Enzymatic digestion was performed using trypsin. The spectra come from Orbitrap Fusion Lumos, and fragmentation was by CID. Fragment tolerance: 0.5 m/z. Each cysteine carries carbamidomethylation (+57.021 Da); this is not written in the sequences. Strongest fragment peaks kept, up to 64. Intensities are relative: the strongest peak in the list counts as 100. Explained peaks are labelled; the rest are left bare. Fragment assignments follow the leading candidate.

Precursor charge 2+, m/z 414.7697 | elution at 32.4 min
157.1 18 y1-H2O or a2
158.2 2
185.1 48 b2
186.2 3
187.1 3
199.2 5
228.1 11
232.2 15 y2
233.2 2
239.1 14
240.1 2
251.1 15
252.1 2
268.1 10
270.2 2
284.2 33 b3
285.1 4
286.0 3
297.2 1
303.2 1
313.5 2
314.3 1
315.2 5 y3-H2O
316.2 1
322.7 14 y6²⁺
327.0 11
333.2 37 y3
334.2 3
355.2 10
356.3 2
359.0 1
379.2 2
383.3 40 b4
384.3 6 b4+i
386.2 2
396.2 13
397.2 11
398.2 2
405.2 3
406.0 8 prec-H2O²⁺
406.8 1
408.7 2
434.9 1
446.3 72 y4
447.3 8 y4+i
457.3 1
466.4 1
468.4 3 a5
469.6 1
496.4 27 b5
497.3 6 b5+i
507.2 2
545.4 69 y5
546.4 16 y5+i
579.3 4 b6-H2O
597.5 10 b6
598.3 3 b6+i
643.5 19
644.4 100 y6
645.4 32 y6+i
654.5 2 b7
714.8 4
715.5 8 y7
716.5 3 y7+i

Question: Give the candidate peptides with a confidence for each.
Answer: IAVVLTGR
Estimated confidence: near certain, 99%

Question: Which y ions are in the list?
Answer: y2, y3, y4, y5, y6 and y7.

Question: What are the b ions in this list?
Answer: b2, b3, b4, b5, b6 and b7.

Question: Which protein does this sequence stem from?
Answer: Purine nucleoside phosphorylase (H641_06845, U1FAH1), residues 82 to 89; the same sequence is also encoded elsewhere (other genes: 1).

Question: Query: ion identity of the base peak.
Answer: m/z 644.4: y6, the last 6 residues (VVLTGR), charge 1+.